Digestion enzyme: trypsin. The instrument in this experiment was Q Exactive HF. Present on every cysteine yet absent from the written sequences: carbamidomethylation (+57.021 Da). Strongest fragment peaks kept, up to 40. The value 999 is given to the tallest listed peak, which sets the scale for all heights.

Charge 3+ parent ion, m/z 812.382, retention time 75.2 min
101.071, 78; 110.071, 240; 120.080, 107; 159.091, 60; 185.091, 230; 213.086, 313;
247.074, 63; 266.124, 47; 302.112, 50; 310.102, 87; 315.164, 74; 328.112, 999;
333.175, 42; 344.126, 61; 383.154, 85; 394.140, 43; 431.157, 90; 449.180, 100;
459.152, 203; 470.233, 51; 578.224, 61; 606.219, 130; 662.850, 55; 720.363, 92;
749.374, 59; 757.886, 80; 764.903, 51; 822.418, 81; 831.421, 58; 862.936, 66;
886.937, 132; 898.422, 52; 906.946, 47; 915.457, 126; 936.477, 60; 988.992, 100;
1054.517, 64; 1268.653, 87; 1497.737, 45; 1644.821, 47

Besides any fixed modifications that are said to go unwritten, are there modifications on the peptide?
None to report.

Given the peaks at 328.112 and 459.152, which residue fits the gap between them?
The residue matching the gap of 131.040 is methionine (M), residue mass 131.040.

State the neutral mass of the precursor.
2434.124 Da, which is the difference m/z − 1.00728 multiplied by 3.

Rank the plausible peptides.
DPDMFWDFITLRPETTHQVS 99%

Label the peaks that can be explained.
333.175,y3
470.233,y4
898.422,y8
1054.517,y9
1268.653,y11
764.903,y13 2+
822.418,y14 2+
915.457,y15 2+
988.992,y16 2+
213.086,b2
328.112,b3
459.152,b4
606.219,b5
315.164,y3-H2O
906.946,y15-NH3 2+
310.102,b3-H2O
185.091,a2
431.157,a4
578.224,a5
247.074,DM internal
266.124,HQ internal
302.112,WD internal
344.126,PDM internal
394.140,DMF internal
449.180,FWD internal
101.071,imm(Q)
110.071,imm(H)
120.080,imm(F)
159.091,imm(W)

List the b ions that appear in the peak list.
b2, b3, b4 and b5.